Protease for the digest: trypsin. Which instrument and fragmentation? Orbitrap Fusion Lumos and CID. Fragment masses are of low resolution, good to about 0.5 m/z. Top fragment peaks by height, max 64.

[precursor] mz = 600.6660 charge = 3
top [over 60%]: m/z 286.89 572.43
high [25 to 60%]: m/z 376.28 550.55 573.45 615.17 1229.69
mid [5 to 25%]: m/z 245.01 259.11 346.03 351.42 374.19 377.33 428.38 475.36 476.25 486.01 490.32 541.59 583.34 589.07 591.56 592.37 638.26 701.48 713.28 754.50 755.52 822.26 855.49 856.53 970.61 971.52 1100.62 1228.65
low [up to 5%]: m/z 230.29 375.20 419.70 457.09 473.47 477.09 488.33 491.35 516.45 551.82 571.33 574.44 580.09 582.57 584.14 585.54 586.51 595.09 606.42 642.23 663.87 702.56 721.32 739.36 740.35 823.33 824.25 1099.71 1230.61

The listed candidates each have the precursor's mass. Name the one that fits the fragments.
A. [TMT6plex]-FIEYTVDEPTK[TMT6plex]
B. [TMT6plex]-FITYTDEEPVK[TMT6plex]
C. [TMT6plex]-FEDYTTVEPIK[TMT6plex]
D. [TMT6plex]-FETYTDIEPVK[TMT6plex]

B ([TMT6plex]-FITYTDEEPVK[TMT6plex]). Matched b and y ions: 6 for A, 15 for B, 4 for C and 9 for D.

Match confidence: 99%
Peak labels:
286.89 → y3^2+
376.28 → y1
428.38 → b5^2+
473.47 → y6^2+
475.36 → y2
486.01 → b6^2+
490.32 → b2
491.35 → b2 13C
541.59 → b7-18^2+
550.55 → b7^2+
572.43 → y3
591.56 → b3
615.17 → b8^2+
701.48 → y4
702.56 → y4 13C
713.28 → b10^2+
754.50 → b4
855.49 → b5
970.61 → b6
1099.71 → b7
1228.65 → b8